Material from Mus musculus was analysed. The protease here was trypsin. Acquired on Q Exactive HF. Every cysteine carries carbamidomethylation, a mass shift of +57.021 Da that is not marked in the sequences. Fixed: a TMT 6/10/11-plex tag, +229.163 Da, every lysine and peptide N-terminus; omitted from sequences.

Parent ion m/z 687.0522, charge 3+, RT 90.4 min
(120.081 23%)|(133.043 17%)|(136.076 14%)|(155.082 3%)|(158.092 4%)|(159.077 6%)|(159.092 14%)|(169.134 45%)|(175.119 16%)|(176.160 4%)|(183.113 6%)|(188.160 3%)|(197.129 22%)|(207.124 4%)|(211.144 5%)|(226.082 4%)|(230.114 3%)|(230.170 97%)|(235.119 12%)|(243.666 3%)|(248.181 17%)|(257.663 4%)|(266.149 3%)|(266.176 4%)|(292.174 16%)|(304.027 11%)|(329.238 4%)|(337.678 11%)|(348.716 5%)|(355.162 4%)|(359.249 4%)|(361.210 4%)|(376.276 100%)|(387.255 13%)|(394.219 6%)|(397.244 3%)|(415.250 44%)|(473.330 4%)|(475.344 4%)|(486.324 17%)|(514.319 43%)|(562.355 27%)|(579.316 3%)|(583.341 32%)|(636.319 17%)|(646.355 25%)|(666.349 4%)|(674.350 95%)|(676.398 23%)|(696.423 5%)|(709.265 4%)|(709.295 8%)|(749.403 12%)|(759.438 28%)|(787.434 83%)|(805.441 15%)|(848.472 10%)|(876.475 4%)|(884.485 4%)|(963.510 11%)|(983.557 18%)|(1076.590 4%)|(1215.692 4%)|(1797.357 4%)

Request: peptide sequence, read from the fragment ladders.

At charge 3+, a precursor m/z of 687.0522 gives a neutral mass of 2058.135 Da.

The y series is read from the C-terminus and starts from water plus a proton (19.018):
y1 376.276: +357.258 = K(+229.16)
y2 562.355: +186.079 = W
y3 676.398: +114.043 = N
y4 805.441: +129.043 = E
y5 876.475: +71.034 = A
y6 963.510: +87.035 = S
y7 1076.590: +113.080 = L/I
Going from the last y ion to the whole peptide (MH+): 982.55 = a gap that this step does not resolve

b series, read from the N-terminus, beginning at a proton (1.007):
b2 415.250: +414.243 = tentatively A + N, or G + Q, after taking off the terminal +229.16, order unknown
b3 514.319: +99.069 = V
b4 674.350: +160.031 = C(+57.02)
b5 787.434: +113.084 = L/I
b6 884.485: +97.051 = P
b7 983.557: +99.072 = V

These steps get as far as (414.243 Da)VCLPVLSAENWK, leaving the gaps open. Read L as L or I.

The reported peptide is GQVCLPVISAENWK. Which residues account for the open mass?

414.243: (tmt)-GQ, 414.243 by calculation
Peptide mass: 2058.134 Da (calculated).

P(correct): 99%
Peak annotations: 133.04 immonium C(cam), 159.08 internal-SA, 159.09 immonium W, 169.13 internal-PV-CO, 197.13 internal-PV, 211.14 internal-LP, 230.17 cleaved tag, 359.25 y1-NH3, 376.28 y1, 387.26 a2, 394.22 y4-H2O++, 397.24 b2-H2O, 415.25 b2, 486.32 a3, 514.32 b3, 562.36 y2, 646.36 a4, 674.35 b4, 676.40 y3, 759.44 a5, 787.43 b5, 805.44 y4, 876.48 y5, 884.49 b6, 963.51 y6, 983.56 b7, 1076.59 y7